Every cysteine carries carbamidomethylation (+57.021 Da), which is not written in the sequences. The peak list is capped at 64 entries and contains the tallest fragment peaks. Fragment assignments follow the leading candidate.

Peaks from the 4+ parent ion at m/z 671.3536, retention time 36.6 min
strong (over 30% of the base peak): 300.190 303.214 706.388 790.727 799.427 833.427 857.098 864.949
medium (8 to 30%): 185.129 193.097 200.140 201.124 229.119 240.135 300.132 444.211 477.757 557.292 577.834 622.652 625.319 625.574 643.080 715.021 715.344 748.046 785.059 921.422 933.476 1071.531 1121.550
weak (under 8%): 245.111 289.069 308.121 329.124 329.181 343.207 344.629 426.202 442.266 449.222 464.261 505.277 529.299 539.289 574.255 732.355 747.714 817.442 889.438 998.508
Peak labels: 303.214 is y2 +KR; 577.834 is y10²⁺; 706.388 is y13²⁺ +AGE; 799.427 is y14²⁺ +W; 864.949 is y15²⁺ +M; 933.476 is y16²⁺ +H; 622.652 is y16³⁺; 1071.531 is y18²⁺ +FE; 747.714 is y19³⁺ +V; 790.727 is y20³⁺ +E; 833.427 is y21³⁺ +K; 625.319 is y21⁴⁺; 857.098 is y22³⁺ +A; 643.080 is y22⁴⁺; 185.129 is b2 +IA; 442.266 is b4 +KE; 817.442 is b7 +VFE; 477.757 is b8²⁺ +H; 200.140 is internal AK; 201.124 is internal EV-CO; 229.119 is internal EV; 329.181 is internal AKE; 625.574 is y21⁴⁺+i
Assignment: IAKEVFEHMWAGEGRPAEIVEKR
Posterior probability: 99%
Theoretical neutral mass: 2681.3748 Da | Error: +3.9 ppm | Bonds covered: 11 of 22 | Measured neutral mass: 2681.385 Da | Order not fixed by the main ion series: F6-E7, A11-E13, G14-E21, K22-R23

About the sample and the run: The sample material stems from Caulobacter vibrioides. Sample conditions: strain: NA1000 derivative; material: cells; extract: anti-FLAG co-immunoprecipitation after formaldehyde crosslinking. The digestion used trypsin. Note that the data were acquired on Q Exactive Plus with HCD fragmentation.